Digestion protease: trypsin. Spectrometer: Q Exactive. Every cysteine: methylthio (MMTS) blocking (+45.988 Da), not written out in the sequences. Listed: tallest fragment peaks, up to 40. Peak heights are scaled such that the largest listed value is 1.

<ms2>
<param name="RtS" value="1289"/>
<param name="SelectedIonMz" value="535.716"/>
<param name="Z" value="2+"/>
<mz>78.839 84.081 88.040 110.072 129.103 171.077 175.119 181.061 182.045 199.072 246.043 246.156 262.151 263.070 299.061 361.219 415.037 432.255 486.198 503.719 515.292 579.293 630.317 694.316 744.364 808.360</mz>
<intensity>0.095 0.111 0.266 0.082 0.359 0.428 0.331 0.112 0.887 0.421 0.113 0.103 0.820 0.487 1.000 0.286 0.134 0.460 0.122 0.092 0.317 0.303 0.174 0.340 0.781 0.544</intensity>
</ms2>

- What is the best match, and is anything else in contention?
  DM[Oxidation]NDM[Oxidation]AVSR
Chance of being right: 0.99
Alternatives: n/a

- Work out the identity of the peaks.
  175.119 = y1, 262.151 = y2, 361.219 = y3, 432.255 = y4, 579.293 = y5, 694.316 = y6, 808.360 = y7, 263.070 = b2, 515.292 = y5-CH4SO, 630.317 = y6-CH4SO, 744.364 = y7-CH4SO, 199.072 = b2-CH4SO, 88.040 = a1, 503.719 = precursor-CH4SO++

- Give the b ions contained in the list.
  b2.

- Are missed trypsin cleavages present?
  Missed cleavages: none.

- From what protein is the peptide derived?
  ATPase GET3 (GET3, Q12154), residues 96 to 104.